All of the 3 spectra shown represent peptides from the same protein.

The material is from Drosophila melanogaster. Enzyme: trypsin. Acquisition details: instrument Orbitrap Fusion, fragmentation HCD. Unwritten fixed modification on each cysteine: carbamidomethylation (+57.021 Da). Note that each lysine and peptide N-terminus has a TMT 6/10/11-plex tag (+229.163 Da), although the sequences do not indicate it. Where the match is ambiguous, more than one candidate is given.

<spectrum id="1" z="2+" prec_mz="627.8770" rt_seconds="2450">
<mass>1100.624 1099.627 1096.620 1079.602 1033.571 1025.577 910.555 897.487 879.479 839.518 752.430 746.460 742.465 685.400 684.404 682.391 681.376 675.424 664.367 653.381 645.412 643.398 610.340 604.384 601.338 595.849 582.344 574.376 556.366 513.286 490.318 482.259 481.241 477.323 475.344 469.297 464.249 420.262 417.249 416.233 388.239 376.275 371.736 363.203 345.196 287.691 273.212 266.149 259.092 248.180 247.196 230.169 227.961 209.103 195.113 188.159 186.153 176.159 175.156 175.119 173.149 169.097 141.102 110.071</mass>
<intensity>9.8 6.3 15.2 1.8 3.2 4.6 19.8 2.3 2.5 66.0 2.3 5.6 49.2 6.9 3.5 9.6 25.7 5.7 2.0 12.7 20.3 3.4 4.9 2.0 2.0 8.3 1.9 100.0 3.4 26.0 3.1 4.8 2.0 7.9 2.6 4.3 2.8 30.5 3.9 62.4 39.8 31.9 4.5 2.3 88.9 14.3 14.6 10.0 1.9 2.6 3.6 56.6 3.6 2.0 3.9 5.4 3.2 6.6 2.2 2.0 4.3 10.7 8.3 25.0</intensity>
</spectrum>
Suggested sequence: DAPPAPTK
Est. probability: 99%
Explained peaks: 141.102: internal-AP-CO, 169.097: internal-AP, 195.113: internal-PP, 230.169: cleaved tag, 266.149: internal-APP, 345.196: b1, 363.203: internal-PPAP, 371.736: y5(2+), 376.275: y1, 388.239: a2, 416.233: b2, 420.262: y6(2+), 464.249: internal-PPAPT, 477.323: y2, 513.286: b3, 556.366: y3-H2O, 574.376: y3, 582.344: a4, 610.340: b4, 645.412: y4, 653.381: a5, 681.376: b5, 742.465: y5, 839.518: y6, 879.479: b7, 910.555: y7

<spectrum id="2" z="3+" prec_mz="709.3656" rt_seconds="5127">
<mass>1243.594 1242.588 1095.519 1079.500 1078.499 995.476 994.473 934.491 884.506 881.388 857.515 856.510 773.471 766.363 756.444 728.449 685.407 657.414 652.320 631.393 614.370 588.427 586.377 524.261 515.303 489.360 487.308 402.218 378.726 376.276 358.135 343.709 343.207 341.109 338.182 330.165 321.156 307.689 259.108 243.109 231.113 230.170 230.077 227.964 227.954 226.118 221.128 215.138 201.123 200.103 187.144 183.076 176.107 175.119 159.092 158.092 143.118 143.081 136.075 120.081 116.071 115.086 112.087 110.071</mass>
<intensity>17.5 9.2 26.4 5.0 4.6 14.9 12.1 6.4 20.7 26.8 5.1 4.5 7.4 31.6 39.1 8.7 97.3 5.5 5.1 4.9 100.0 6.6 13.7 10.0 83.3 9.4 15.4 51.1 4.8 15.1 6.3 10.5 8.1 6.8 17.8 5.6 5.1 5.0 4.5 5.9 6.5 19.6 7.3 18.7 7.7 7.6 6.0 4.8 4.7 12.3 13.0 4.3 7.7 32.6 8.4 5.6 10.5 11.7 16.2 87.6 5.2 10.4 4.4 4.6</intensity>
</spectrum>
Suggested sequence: GDLVAAQFTLDNQWYR
Est. probability: 99%
Explained peaks: 112.087: imm R-NH3, 115.086: internal-AA-CO, 120.081: imm F, 136.075: imm Y, 143.081: internal-AA, 158.092: y1-NH3, 159.092: imm W, 175.119: y1, 187.144: internal-TL-CO, 200.103: internal-AQ, 215.138: internal-TL, 230.077: internal-DN, 230.170: cleaved tag, 243.109: internal-NQ, 321.156: y2-NH3, 330.165: internal-TLD, 338.182: y2, 358.135: internal-DNQ, 402.218: b2, 487.308: a3, 515.303: b3, 524.261: y3, 586.377: a4, 614.370: b4, 652.320: y4, 657.414: a5, 685.407: b5, 728.449: a6, 756.444: b6, 766.363: y5, 856.510: a7, 881.388: y6, 884.506: b7, 994.473: y7, 995.476: y7 iso1, 1078.499: y8-NH3, 1079.500: y8-NH3 iso1, 1095.519: y8, 1242.588: y9

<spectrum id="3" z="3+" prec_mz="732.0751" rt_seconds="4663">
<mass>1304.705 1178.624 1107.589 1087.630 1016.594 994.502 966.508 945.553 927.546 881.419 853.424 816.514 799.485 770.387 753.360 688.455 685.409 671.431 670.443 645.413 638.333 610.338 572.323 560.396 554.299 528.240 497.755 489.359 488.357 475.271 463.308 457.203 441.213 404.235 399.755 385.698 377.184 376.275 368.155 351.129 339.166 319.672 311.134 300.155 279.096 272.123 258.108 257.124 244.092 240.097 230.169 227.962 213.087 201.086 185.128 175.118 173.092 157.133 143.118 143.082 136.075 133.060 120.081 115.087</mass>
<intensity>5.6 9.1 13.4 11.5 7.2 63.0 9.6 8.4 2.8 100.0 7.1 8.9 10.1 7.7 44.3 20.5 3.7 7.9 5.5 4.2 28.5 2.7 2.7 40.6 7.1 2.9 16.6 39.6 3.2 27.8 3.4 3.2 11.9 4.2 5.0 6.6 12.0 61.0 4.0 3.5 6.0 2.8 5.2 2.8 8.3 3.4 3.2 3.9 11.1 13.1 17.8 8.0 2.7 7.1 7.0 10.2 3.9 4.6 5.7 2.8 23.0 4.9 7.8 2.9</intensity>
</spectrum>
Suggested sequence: SSAYDQLIAAEQQAIK
Est. probability: 99%
Explained peaks: 115.087: internal-AA-CO, 136.075: imm Y, 143.082: internal-AA, 157.133: internal-IA-CO, 173.092: internal-AE-CO, 185.128: internal-IA, 201.086: internal-AE, 230.169: cleaved tag, 240.097: internal-EQ-H2O, 244.092: internal-DQ, 257.124: internal-QQ, 258.108: internal-EQ, 272.123: internal-AAE, 279.096: internal-YD, 376.275: y1, 404.235: b2, 457.203: internal-AEQQ, 475.271: b3, 489.359: y2, 560.396: y3, 610.338: a4, 638.333: b4, 670.443: y4-H2O, 671.431: y4-NH3, 688.455: y4, 753.360: b5, 799.485: y5-NH3, 816.514: y5, 853.424: a6, 881.419: b6, 927.546: y6-H2O, 945.553: y6, 966.508: a7, 994.502: b7, 1016.594: y7, 1087.630: y8, 1107.589: b8, 1178.624: b9

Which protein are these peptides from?
Staphylococcal nuclease domain-containing protein 1 (Tudor-SN, Q9W0S7).

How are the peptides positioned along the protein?
DAPPAPTK (16-23), SSAYDQLIAAEQQAIK (482-497), GDLVAAQFTLDNQWYR (753-768).

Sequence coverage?
Covered residues: 40/926 (4%).